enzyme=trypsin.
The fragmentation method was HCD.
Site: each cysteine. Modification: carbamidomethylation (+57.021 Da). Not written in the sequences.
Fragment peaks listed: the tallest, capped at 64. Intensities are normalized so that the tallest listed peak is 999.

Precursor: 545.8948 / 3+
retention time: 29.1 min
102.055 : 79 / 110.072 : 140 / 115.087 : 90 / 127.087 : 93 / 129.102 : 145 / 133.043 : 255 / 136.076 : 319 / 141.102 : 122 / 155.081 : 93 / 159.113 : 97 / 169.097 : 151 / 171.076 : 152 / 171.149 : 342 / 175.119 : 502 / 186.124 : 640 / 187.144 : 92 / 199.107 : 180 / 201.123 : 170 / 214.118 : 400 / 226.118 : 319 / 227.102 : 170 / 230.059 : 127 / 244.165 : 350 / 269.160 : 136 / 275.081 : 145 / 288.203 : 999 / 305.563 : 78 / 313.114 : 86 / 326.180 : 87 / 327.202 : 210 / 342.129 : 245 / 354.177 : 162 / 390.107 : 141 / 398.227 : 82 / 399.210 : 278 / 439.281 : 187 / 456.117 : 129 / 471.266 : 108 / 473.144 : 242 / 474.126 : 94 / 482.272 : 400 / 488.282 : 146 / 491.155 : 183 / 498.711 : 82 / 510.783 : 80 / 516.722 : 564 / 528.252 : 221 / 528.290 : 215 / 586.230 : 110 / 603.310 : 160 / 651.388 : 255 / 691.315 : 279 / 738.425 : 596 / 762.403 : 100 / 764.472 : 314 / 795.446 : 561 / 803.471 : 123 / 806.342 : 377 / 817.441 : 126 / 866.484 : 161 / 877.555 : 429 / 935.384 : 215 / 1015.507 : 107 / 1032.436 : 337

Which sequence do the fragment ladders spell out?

In neutral form, the 3+ precursor at m/z 545.8948 has a mass of 1634.663 Da.

The y-ion series, read from the C-terminus, with a start of 19.018 (water plus a proton):
y1 175.119: +156.101 = R
y3 399.210: +224.091 = maybe H + S; order not shown
y4 528.252: +129.042 = E
y5 691.315: +163.063 = Y
y6 806.342: +115.027 = D
y7 935.384: +129.042 = E
y8 1032.436: +97.052 = P
Step from the final y ion to the whole peptide (MH+): 603.23 = a gap, left open

From a start of one proton (1.007), the b ions read from the N-terminal end:
b2 275.081: +274.074 = maybe C(+57.02) + N; order not shown
b3 390.107: +115.026 = D
b4 491.155: +101.048 = T

Given the precursor mass, the b ion at 491.155 and the y ion at 1032.436 break bonds that are 113.09 apart: L/I

Together the steps give [gap 274.074]DTLPEDYE[gap 224.091]R, with each open stretch written as its mass. Each L may be isoleucine.

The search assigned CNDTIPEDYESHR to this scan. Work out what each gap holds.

C[+57.0215]N accounts for the 274.074 gap (calc. 274.074).
SH accounts for the 224.091 gap (calc. 224.091).
Total: 1634.663 Da calculated, 1634.663 Da from the precursor.

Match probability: 99%
Peak assignments: 516.722 y(8) 2+; 175.119 y(1); 806.342 y(6); 1032.436 y(8); 136.076 Y immonium; 691.315 y(5); 399.210 y(3); 133.043 a(1); 342.129 int(PED); 473.144 b(4)-H2O; 528.252 y(4); 935.384 y(7); 491.155 b(4); 275.081 b(2); 390.107 b(3); 110.072 H immonium; 586.230 b(5)-H2O; 474.126 b(4)-NH3; 102.055 E immonium